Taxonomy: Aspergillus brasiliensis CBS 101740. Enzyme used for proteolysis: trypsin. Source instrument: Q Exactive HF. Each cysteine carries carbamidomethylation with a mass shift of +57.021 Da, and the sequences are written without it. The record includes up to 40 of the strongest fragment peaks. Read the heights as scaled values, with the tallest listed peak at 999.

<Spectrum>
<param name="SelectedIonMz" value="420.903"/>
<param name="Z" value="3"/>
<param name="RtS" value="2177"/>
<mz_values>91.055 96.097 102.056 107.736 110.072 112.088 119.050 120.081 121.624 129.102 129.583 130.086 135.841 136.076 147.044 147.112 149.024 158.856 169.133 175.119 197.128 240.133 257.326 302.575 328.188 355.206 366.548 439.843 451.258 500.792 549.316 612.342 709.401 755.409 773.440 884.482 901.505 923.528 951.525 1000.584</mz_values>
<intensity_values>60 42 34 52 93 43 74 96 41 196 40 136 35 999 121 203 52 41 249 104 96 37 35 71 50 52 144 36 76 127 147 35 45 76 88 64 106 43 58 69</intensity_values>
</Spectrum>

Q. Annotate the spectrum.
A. 147.112 (y1 +K) | 773.440 (y6) | 901.505 (y7 +Q) | 451.258 (y7^2+) | 1000.584 (y8 +V) | 500.792 (y8^2+) | 549.316 (y9^2+ +P) | 366.548 (y9^3+) | 129.102 (y1-H2O) | 130.086 (y1-NH3) | 884.482 (y7-NH3) | 169.133 (int(PV-CO)) | 197.128 (int(PV)) | 709.401 (int(PVQLRD)) | 102.056 (Imm-E) | 112.088 (Imm-R-NH3) | 136.076 (Imm-Y)

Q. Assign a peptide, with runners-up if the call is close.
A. {"YPVQLRDLEK": "almost certain, 99%"}